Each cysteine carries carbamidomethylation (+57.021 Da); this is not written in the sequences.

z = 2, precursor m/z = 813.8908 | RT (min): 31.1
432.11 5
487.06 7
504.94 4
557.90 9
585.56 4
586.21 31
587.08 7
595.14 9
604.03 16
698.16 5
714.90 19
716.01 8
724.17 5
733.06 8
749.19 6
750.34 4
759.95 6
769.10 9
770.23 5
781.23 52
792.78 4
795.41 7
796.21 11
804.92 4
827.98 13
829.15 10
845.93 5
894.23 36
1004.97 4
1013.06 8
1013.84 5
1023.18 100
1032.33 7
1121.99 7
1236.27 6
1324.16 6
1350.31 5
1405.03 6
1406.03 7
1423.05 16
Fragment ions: 432.11 -> y(4), 595.14 -> y(5), 724.17 -> y(6), 781.23 -> y(7), 894.23 -> y(8), 1023.18 -> y(9), 1236.27 -> y(11), 1350.31 -> y(12), 749.19 -> y(13)^2+, 504.94 -> b(4), 604.03 -> b(5), 733.06 -> b(6), 1032.33 -> b(9), 1324.16 -> b(11), 487.06 -> b(4)-18, 586.21 -> b(5)-18, 714.90 -> b(6)-18, 827.98 -> b(7)-18
Top candidate: EFNNVELGEYEVGK, probability 0.99
Mods: none
Elemental formula: C72H107N17O26
Theoretical neutral mass: 1625.7573 Da
Precursor error: +6.0 ppm
Cleavages seen: 11 of 13
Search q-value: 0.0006
Taxon: Trichococcus patagoniensis
Residues whose order the peaks leave open: V12-K14

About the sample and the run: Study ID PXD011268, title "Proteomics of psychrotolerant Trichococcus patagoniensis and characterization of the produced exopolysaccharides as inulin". The specimen is from Trichococcus patagoniensis. Conditions of this sample: strain: DSM 18806T; material: cells; treatment: growth at 0 °C; extract: French press lysate, in-gel tryptic digest; fraction: gel slice d. The proteins underwent trypsin digestion. Acquisition details: instrument LTQ Orbitrap, fragmentation CID. The fragment scans are low resolution (about ±0.5 m/z).